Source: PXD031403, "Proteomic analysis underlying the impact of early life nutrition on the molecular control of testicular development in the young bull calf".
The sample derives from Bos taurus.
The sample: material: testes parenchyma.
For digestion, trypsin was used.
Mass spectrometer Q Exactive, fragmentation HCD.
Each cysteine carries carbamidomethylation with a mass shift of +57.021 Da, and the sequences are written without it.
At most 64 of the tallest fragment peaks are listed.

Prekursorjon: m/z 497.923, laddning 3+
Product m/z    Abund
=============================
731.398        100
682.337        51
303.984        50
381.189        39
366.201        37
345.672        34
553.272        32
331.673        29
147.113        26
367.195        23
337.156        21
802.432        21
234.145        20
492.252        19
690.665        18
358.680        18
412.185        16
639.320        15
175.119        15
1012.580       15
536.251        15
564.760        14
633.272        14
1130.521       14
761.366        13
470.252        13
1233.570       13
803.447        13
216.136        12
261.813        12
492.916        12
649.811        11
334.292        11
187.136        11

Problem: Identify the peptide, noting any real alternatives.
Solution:
* KSEAHHAPEASLSK (prob. 99%)

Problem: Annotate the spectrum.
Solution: 147.113 [y1+], 216.136 [b2+], 234.145 [y2+], 337.156 [b6-NH3++], 345.672 [b6++], 366.201 [y7++], 381.189 [b7++], 470.252 [y9++], 492.252 [prec-NH3+++], 536.251 [b5-NH3+], 553.272 [b5+], 564.760 [b11-NH3++], 682.337 [y13++], 731.398 [y7+], 761.366 [b7+], 802.432 [y8+]